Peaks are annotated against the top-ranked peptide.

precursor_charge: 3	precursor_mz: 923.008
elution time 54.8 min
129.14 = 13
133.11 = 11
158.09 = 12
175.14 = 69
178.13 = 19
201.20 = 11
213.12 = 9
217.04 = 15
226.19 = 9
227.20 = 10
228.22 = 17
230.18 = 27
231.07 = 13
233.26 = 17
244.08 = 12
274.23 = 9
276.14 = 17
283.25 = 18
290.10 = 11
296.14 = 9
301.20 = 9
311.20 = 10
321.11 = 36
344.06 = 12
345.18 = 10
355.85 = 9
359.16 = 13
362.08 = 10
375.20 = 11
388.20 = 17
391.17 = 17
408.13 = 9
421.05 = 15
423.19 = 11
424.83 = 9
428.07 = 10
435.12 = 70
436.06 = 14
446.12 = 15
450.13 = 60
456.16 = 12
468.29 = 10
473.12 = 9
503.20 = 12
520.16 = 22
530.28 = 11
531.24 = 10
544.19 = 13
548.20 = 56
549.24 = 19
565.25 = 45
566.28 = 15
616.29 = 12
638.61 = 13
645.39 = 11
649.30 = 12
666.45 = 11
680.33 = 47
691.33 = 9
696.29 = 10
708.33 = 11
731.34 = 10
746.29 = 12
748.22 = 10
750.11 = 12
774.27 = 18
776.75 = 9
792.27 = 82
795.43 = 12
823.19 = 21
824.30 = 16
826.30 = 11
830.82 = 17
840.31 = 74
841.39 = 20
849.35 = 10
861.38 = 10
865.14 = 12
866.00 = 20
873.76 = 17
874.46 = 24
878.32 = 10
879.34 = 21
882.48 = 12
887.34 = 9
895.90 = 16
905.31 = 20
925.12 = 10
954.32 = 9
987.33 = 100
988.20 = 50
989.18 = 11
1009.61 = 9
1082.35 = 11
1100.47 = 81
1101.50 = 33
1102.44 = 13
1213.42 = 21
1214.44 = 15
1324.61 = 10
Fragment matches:
158.09 → y1-17
175.14 → y1
283.25 → y4^2
290.10 → y2
321.11 → b2
435.12 → b3
436.06 → b3+i
450.13 → y3
548.20 → b4
549.24 → b4+i
565.25 → y4
566.28 → y4+i
680.33 → y5
708.33 → b5
748.22 → b6-17
840.31 → y6
841.39 → y6+i
987.33 → y7
988.20 → y7+i
1082.35 → b9
1100.47 → y8
1101.50 → y8+i
1213.42 → y9
1214.44 → y9+i
Matches:
1. C(cam)C(cam)NIC(cam)GTSENDDQLLFC(cam)DDC(cam)DR	very high, 99%
Modifications: carbamidomethylation on C1, carbamidomethylation on C2, carbamidomethylation on C5, carbamidomethylation on C17 and carbamidomethylation on C20
Calculated monoisotopic mass: 2766.0084 Da
Backbone bonds with an ion: 14 of 21
Source protein: Zinc finger protein ubi-d4 (DPF2, Q92785)
Organism: Homo sapiens
Neutral mass: 2766.002 Da
Residues whose order the peaks leave open: G6-E9, N10-Q13

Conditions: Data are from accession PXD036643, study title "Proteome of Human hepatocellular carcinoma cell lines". Biological source: Homo sapiens. Experimental condition: run type: fraction series; strain: HCCLM3; material: cultured cells; health: hepatocellular carcinoma; medium: DMEM with 10% fetal bovine serum; extract: whole-cell lysate tryptic peptides, high-pH reversed-phase fractionated; fraction: 1. The peptides result from digestion with trypsin. For these measurements the instrument was Q Exactive HF and fragmentation was done by HCD. MS2 resolution: low (0.5 m/z tolerance).